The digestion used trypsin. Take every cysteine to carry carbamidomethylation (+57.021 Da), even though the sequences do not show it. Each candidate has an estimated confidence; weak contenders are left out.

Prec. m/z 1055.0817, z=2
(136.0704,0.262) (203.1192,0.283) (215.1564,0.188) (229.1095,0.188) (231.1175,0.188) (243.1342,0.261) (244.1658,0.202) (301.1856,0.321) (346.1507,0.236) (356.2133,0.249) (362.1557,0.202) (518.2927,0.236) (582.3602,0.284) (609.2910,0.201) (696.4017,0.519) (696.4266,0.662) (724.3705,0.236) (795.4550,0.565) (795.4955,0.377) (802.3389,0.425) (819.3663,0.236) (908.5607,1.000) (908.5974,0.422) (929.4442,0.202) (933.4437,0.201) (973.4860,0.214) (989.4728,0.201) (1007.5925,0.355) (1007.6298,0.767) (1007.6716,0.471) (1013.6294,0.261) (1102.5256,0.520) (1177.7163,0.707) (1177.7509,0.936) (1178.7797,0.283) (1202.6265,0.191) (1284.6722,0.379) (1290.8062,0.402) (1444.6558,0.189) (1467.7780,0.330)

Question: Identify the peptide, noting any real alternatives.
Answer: VMMVDNELGIVLVGGPIAGPK
Confidence: 0.99

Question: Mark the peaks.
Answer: 203.1192 [a2], 231.1175 [b2], 244.1658 [y2], 301.1856 [y3], 362.1557 [b3], 582.3602 [y6], 696.4017 [y8], 908.5607 [y10], 1007.6298 [y11], 1102.5256 [b10], 1177.7163 [y13], 1290.8062 [y14]

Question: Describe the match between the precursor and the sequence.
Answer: Computed m/z 1055.0760, giving +5.4 ppm error.

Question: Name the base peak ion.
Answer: At m/z 908.5607: y10, corresponding to the last 10 residues (LVGGPIAGPK), charge 1+.

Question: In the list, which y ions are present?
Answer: y2, y3, y6, y8, y10, y11, y13 and y14.